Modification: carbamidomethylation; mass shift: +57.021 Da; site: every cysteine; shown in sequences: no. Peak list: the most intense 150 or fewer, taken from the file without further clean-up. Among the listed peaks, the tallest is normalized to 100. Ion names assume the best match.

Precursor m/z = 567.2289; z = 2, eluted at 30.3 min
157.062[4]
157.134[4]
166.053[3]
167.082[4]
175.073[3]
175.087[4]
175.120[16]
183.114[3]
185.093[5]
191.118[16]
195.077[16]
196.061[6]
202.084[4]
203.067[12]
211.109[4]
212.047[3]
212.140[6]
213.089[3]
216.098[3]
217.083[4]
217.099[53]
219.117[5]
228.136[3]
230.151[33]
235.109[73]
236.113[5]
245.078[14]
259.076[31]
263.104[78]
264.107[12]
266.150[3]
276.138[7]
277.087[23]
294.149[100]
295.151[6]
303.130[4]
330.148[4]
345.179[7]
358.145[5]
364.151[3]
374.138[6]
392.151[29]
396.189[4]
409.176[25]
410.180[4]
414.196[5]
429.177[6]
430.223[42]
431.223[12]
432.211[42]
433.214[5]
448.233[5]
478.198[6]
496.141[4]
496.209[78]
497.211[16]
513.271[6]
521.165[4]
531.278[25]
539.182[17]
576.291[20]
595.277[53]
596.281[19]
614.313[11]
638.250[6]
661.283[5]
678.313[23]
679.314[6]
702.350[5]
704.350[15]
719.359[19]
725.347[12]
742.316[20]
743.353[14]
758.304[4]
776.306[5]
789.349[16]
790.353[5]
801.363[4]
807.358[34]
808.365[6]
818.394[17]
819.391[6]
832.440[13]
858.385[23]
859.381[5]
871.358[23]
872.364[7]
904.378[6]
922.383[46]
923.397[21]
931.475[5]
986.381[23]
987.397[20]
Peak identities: 294.149: y2 | 263.104: b2 | 496.209: y4 | 235.109: a2 | 595.277: y5 | 922.383: y8-64 | 432.211: y4-64 | 807.358: y7-64 | 230.151: y2-64 | 259.076: int EM[+15.9949]-18 | 392.151: b3 | 409.176: y3 | 531.278: y5-64 | 678.313: y6-64 | 277.087: int EM[+15.9949] | 871.358: y7 | 986.381: y8 | 742.316: y6 | 596.281: y5 isotope | 539.182: b4 | 497.211: y4 isotope | 245.078: int DE | 264.107: b2 isotope | 203.067: int SD | 276.138: y2-18 | 345.179: y3-64 | 872.364: y7 isotope | 478.198: y4-18 | 374.138: b3-18 | 808.365: y7-64 isotope | 679.314: y6-64 isotope | 295.151: y2 isotope | 638.250: b5 | 236.113: a2 isotope | 433.214: y4-64 isotope | 661.283: b6-64 | 410.180: y3 isotope | 217.083: int DE-28 | 521.165: b4-18 | 364.151: a3 | 175.073: int SD-28
Best candidate: FDEM[+15.9949]VSDM[+15.9949]K
Confidence: 0.99
Could also be: none
Modifications: oxidation on M4 and oxidation on M8 | Molecular formula: C46H72N10O19S2 | Calculated mass: 1132.4417 Da | Intensity explained: 65% | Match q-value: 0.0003 | Precursor neutral mass: 1132.443 Da

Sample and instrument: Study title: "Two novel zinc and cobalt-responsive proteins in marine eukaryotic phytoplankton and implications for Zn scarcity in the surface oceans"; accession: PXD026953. Recorded for this sample: organism: Thalassiosira pseudonana; strain: CCMP1335; material: whole cells; treatment: cobalt added (no zinc); time: log phase; medium: EDTA-buffered trace metal seawater medium. Protease for the digest: trypsin. Spectra were acquired on Q Exactive.